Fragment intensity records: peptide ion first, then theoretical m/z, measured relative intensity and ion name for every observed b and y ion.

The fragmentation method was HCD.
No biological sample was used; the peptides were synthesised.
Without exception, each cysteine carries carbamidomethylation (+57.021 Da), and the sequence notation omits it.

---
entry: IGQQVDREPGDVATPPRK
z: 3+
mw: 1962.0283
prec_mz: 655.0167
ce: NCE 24
peak_list:
  - [497.319, 100.0, "y4"]
  - [669.404, 92.5, "y6"]
  - [598.289, 90.0, "b11^2+"]
  - [647.823, 85.2, "b12^2+"]
  - [598.367, 73.0, "y5"]
  - [683.341, 61.1, "b13^2+"]
  - [832.939, 53.8, "y15^2+"]
  - [926.469, 50.6, "b8"]
  - [768.910, 46.7, "y14^2+"]
  - [719.376, 42.1, "y13^2+"]
  - [925.479, 41.2, "y17^2+"]
  - [519.291, 41.1, "y10^2+"]
  - [733.865, 36.7, "b14^2+"]
  - [768.473, 21.8, "y7"]
  - [384.740, 19.8, "y7^2+"]
  - [299.171, 19.8, "b3"]
  - [1195.570, 16.5, "b11"]
  - [661.862, 16.3, "y12^2+"]
  - [427.230, 13.3, "b4"]
  - [299.687, 13.3, "y5^2+"]
  - [335.206, 11.3, "y6^2+"]
  - [526.298, 11.0, "b5"]
  - [249.163, 9.9, "y4^2+"]
  - [463.738, 8.2, "b8^2+"]
  - [1037.574, 7.7, "y10"]
  - [641.325, 7.3, "b6"]
  - [540.775, 7.2, "b10^2+"]
  - [1294.639, 7.0, "b12"]
  - [896.969, 6.9, "y16^2+"]
  - [171.113, 6.8, "b2"]
  - [940.521, 5.4, "y9"]
  - [883.500, 5.2, "y8"]
  - [512.265, 4.5, "b9^2+"]
  - [1365.676, 4.1, "b13"]
  - [400.267, 3.7, "y3"]
  - [442.253, 3.4, "y8^2+"]
  - [1466.723, 2.9, "b14"]
  - [908.969, 2.8, "b17^2+"]
  - [1080.543, 2.8, "b10"]
  - [797.426, 2.5, "b7"]
  - [583.812, 2.2, "y11^2+"]
  - [147.113, 1.8, "y1"]

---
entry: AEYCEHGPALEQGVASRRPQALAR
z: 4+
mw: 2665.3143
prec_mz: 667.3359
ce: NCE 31
peak_list:
  - [626.354, 100.0, "y18^3+"]
  - [672.040, 80.2, "y19^3+"]
  - [768.398, 35.3, "y21^3+"]
  - [715.054, 34.5, "y20^3+"]
  - [822.752, 32.7, "y22^3+"]
  - [607.346, 26.8, "y17^3+"]
  - [201.087, 21.3, "b2"]
  - [470.608, 20.7, "y13^3+"]
  - [364.150, 9.0, "b3"]
  - [790.282, 5.9, "b6"]
  - [175.119, 5.7, "y1"]
  - [847.304, 4.5, "b7"]
  - [655.389, 3.8, "y6"]
  - [524.181, 3.3, "b4"]
  - [653.224, 3.2, "b5"]
  - [939.027, 2.7, "y18^2+"]
  - [705.408, 2.4, "y13^2+"]
  - [831.408, 2.4, "b23^3+"]
  - [641.379, 2.4, "y12^2+"]
  - [513.622, 2.2, "y14^3+"]
  - [551.317, 2.2, "y15^3+"]
  - [865.766, 2.0, "y23^3+"]
  - [671.318, 1.8, "b18^3+"]
  - [1257.521, 1.7, "b11"]

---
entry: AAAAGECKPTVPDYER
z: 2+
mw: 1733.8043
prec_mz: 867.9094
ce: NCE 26
peak_list:
  - [976.473, 100.0, "y8"]
  - [679.305, 67.0, "y5"]
  - [1056.514, 33.5, "b11"]
  - [467.225, 25.5, "y3"]
  - [759.345, 23.2, "b8"]
  - [796.872, 20.0, "y14^2+"]
  - [761.354, 19.8, "y13^2+"]
  - [1264.599, 15.6, "y10"]
  - [725.835, 14.8, "y12^2+"]
  - [631.250, 13.9, "b7"]
  - [1104.568, 13.7, "y9"]
  - [1268.594, 13.4, "b13"]
  - [632.803, 11.4, "y10^2+"]
  - [471.220, 10.6, "b6"]
  - [214.119, 10.1, "b3"]
  - [175.119, 7.1, "y1"]
  - [1450.663, 7.1, "y12"]
  - [832.391, 6.4, "y15^2+"]
  - [778.373, 4.9, "y6"]
  - [285.156, 4.6, "b4"]
  - [957.446, 3.2, "b10"]
  - [879.421, 1.7, "y7"]
  - [1393.642, 1.7, "y11"]
  - [1560.700, 1.7, "b15"]
  - [342.177, 1.7, "b5"]
  - [697.324, 1.6, "y11^2+"]
  - [856.398, 1.6, "b9"]
  - [143.081, 1.6, "b2"]

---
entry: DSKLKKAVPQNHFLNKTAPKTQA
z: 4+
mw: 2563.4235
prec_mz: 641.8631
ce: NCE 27
peak_list:
  - [544.309, 100.0, "y5"]
  - [847.952, 98.9, "y15^2+"]
  - [435.774, 92.6, "b8^2+"]
  - [615.346, 76.4, "y6"]
  - [565.637, 66.1, "y15^3+"]
  - [674.381, 63.4, "b18^3+"]
  - [716.394, 61.6, "y7"]
  - [650.702, 51.4, "b17^3+"]
  - [617.020, 48.2, "b16^3+"]
  - [870.541, 36.8, "b8"]
  - [747.415, 34.9, "b13^2+"]
  - [860.978, 27.2, "b15^2+"]
  - [673.881, 23.5, "b12^2+"]
  - [803.957, 21.8, "b14^2+"]
  - [536.307, 17.4, "b14^3+"]
  - [536.311, 17.4, "y10^2+"]
  - [745.430, 17.2, "y20^3+"]
  - [925.026, 16.8, "b16^2+"]
  - [707.736, 16.3, "y19^3+"]
  - [574.321, 16.3, "b15^3+"]
  - [665.037, 16.1, "y18^3+"]
  - [444.245, 15.2, "b4"]
  - [609.846, 14.6, "y11^2+"]
  - [479.769, 11.8, "y9^2+"]
  - [319.161, 11.7, "y3"]
  - [218.114, 11.7, "y2"]
  - [350.721, 11.0, "b6^2+"]
  - [749.430, 10.8, "b20^3+"]
  - [783.113, 10.6, "b21^3+"]
  - [735.397, 10.5, "y13^2+"]
  - [598.660, 9.8, "y16^3+"]
  - [771.472, 9.3, "b7"]
  - [272.658, 8.8, "y5^2+"]
  - [484.300, 8.8, "b9^2+"]
  - [422.748, 8.6, "y8^2+"]
  - [498.612, 8.6, "b13^3+"]
  - [844.489, 8.4, "y8"]
  - [700.435, 7.9, "b6"]
  - [678.375, 7.5, "y12^2+"]
  - [358.701, 5.2, "y7^2+"]

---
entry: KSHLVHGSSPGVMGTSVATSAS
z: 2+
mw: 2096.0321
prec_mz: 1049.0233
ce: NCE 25
peak_list:
  - [866.944, 100.0, "b18^2+"]
  - [996.502, 97.2, "b21^2+"]
  - [917.467, 81.1, "b19^2+"]
  - [831.425, 49.3, "b17^2+"]
  - [960.983, 46.9, "b20^2+"]
  - [933.490, 21.1, "b9"]
  - [1186.633, 18.8, "b12"]
  - [1164.557, 18.3, "y13"]
  - [781.891, 17.3, "b16^2+"]
  - [565.346, 17.0, "b5"]
  - [702.405, 14.1, "b6"]
  - [738.375, 12.2, "b15^2+"]
  - [911.414, 11.2, "y10"]
  - [1317.673, 9.7, "b13"]
  - [984.976, 9.2, "y21^2+"]
  - [436.204, 9.1, "y5"]
  - [846.458, 6.4, "b8"]
  - [780.373, 5.4, "y9"]
  - [941.460, 5.2, "y20^2+"]
  - [759.426, 5.1, "b7"]
  - [535.272, 4.9, "y6"]

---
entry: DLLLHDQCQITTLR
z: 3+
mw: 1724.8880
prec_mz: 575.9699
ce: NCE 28
peak_list:
  - [490.298, 100.0, "y4"]
  - [749.396, 68.9, "y12^2+"]
  - [229.118, 50.6, "b2"]
  - [603.382, 48.2, "y5"]
  - [636.312, 33.9, "y10^2+"]
  - [692.854, 28.1, "y11^2+"]
  - [1123.520, 19.8, "b9"]
  - [731.441, 18.1, "y6"]
  - [835.431, 14.5, "b7"]
  - [389.251, 14.0, "y3"]
  - [342.202, 9.3, "b3"]
  - [498.234, 9.0, "b8^2+"]
  - [1134.557, 8.7, "y9"]
  - [175.119, 8.0, "y1"]
  - [995.461, 7.8, "b8"]
  - [562.264, 7.5, "b9^2+"]
  - [288.203, 5.1, "y2"]
  - [618.806, 2.4, "b10^2+"]
  - [707.372, 2.4, "b6"]
  - [302.195, 2.2, "y5^2+"]
  - [592.345, 1.9, "b5"]
  - [1019.530, 1.8, "y8"]
  - [446.239, 1.5, "y7^2+"]
  - [418.219, 1.5, "b7^2+"]
  - [245.653, 1.5, "y4^2+"]

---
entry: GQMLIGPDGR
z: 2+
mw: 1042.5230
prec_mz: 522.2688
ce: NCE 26
peak_list:
  - [501.242, 100.0, "y5"]
  - [614.326, 70.4, "y6"]
  - [317.128, 43.5, "b3"]
  - [186.087, 41.4, "b2"]
  - [858.450, 39.9, "y8"]
  - [727.410, 36.2, "y7"]
  - [430.212, 25.5, "b4"]
  - [444.220, 16.0, "y4"]
  - [543.296, 9.1, "b5"]
  - [232.140, 7.7, "y2"]
  - [175.119, 3.0, "y1"]
  - [600.317, 2.5, "b6"]
  - [429.729, 2.5, "y8^2+"]

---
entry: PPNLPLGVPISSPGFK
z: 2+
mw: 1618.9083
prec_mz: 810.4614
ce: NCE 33
peak_list:
  - [448.255, 100.0, "y4"]
  - [1198.683, 93.4, "y12"]
  - [832.456, 77.1, "y8"]
  - [422.240, 72.6, "b4"]
  - [788.466, 52.5, "b8"]
  - [309.156, 50.0, "b3"]
  - [147.113, 30.3, "y1"]
  - [622.320, 25.3, "y6"]
  - [294.181, 23.7, "y2"]
  - [988.546, 23.3, "y10"]
  - [535.287, 22.7, "y5"]
  - [761.935, 16.7, "y15^2+"]
  - [689.398, 15.6, "b7"]
  - [1172.667, 15.4, "b12"]
  - [1311.767, 10.5, "y13"]
  - [519.293, 10.2, "b5"]
  - [998.603, 8.9, "b10"]
  - [351.203, 8.8, "y3"]
  - [632.377, 8.7, "b6"]
  - [599.845, 7.2, "y12^2+"]
  - [195.113, 6.3, "b2"]

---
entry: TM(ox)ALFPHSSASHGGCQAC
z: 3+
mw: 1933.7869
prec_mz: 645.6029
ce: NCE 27
peak_list:
  - [843.859, 100.0, "y16^2+"]
  - [179.048, 78.8, "y1"]
  - [678.264, 44.8, "y13^2+"]
  - [249.090, 41.6, "b2"]
  - [250.086, 34.8, "y2"]
  - [843.362, 29.0, "b16^2+"]
  - [878.880, 28.8, "b17^2+"]
  - [320.127, 25.6, "b3"]
  - [751.799, 20.0, "y14^2+"]
  - [1121.410, 17.9, "y11"]
  - [629.738, 13.9, "y12^2+"]
  - [433.212, 11.3, "b4"]
  - [580.280, 10.0, "b5"]
  - [407.699, 9.2, "b7^2+"]
  - [917.377, 8.7, "y17^2+"]
  - [530.250, 8.6, "b10^2+"]
  - [1355.521, 8.0, "y13"]

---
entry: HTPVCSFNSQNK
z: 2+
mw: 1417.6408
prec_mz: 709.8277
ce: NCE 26
peak_list:
  - [1180.542, 100.0, "y10"]
  - [239.114, 85.7, "b2"]
  - [641.298, 13.5, "y11^2+"]
  - [590.774, 10.3, "y10^2+"]
  - [1281.589, 6.8, "y11"]
  - [984.420, 5.9, "y8"]
  - [261.156, 4.5, "y2"]
  - [824.390, 2.5, "y7"]
  - [590.289, 2.2, "y5"]
  - [435.235, 2.0, "b4"]
  - [1158.500, 1.8, "b10"]
  - [1083.489, 1.2, "y9"]
  - [476.246, 1.1, "y4"]
  - [737.358, 0.9, "y6"]
  - [595.266, 0.9, "b5"]
  - [147.113, 0.9, "y1"]
  - [389.214, 0.6, "y3"]

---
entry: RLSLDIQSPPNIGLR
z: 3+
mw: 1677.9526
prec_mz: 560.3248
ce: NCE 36
peak_list:
  - [585.336, 100.0, "b5"]
  - [669.404, 41.3, "y6"]
  - [766.457, 35.9, "y7"]
  - [383.732, 26.3, "y7^2+"]
  - [853.489, 24.5, "y8"]
  - [698.420, 21.6, "b6"]
  - [826.478, 9.8, "b7"]
  - [335.206, 8.1, "y6^2+"]
  - [572.352, 7.4, "y5"]
  - [913.510, 5.7, "b8"]
  - [345.224, 5.0, "y3"]
  - [470.309, 5.0, "b4"]
  - [175.119, 4.8, "y1"]
  - [458.309, 3.8, "y4"]
  - [357.224, 2.4, "b3"]
  - [981.548, 2.2, "y9"]
  - [293.171, 1.2, "b5^2+"]
  - [270.192, 1.1, "b2"]
  - [349.713, 0.9, "b6^2+"]
  - [457.259, 0.8, "b8^2+"]
  - [288.203, 0.7, "y2"]
  - [427.248, 0.3, "y8^2+"]
  - [413.743, 0.3, "b7^2+"]
  - [696.386, 0.2, "b13^2+"]

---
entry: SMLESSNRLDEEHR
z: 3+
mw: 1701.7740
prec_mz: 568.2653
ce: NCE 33
peak_list:
  - [742.858, 100.0, "y12^2+"]
  - [686.316, 60.1, "y11^2+"]
  - [621.795, 45.2, "y10^2+"]
  - [219.080, 22.7, "b2"]
  - [175.119, 13.4, "y1"]
  - [312.178, 12.3, "y2"]
  - [570.263, 7.7, "y4"]
  - [578.279, 7.0, "y9^2+"]
  - [808.378, 3.5, "y13^2+"]
  - [332.164, 2.9, "b3"]
  - [441.220, 2.8, "y3"]
  - [534.763, 2.2, "y8^2+"]
  - [685.290, 2.0, "y5"]
  - [798.374, 1.7, "y6"]
  - [567.266, 1.4, "b10^2+"]

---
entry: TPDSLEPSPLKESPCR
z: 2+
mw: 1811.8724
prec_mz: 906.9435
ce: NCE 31
peak_list:
  - [1170.594, 100.0, "y10"]
  - [643.293, 33.0, "b6"]
  - [750.380, 24.8, "y13^2+"]
  - [1299.636, 18.2, "y11"]
  - [807.893, 16.6, "y14^2+"]
  - [856.420, 16.4, "y15^2+"]
  - [585.800, 14.6, "y10^2+"]
  - [986.509, 12.9, "y8"]
  - [519.234, 10.5, "y4"]
  - [514.251, 8.5, "b5"]
  - [401.167, 7.8, "b4"]
  - [648.277, 6.4, "y5"]
  - [432.202, 5.4, "y3"]
  - [650.322, 5.3, "y11^2+"]
  - [776.372, 5.0, "y6"]
  - [314.135, 4.5, "b3"]
  - [1073.541, 4.3, "y9"]
  - [493.758, 3.8, "y8^2+"]
  - [1294.652, 3.6, "b12"]
  - [199.108, 2.1, "b2"]
  - [706.864, 2.0, "y12^2+"]
  - [1412.720, 1.8, "y12"]
  - [1499.752, 1.7, "y13"]
  - [175.119, 1.7, "y1"]
  - [1614.779, 1.4, "y14"]
  - [827.378, 1.2, "b8"]

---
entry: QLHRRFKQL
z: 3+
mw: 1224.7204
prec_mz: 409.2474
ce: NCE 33
peak_list:
  - [483.791, 100.0, "b7^2+"]
  - [492.796, 52.4, "y7^2+"]
  - [547.820, 44.7, "b8^2+"]
  - [132.102, 31.7, "y1"]
  - [419.743, 29.4, "b6^2+"]
  - [549.338, 21.8, "y8^2+"]
  - [242.150, 12.3, "b2"]
  - [535.310, 7.4, "b4"]
  - [535.324, 7.4, "y4"]
  - [346.209, 5.7, "b5^2+"]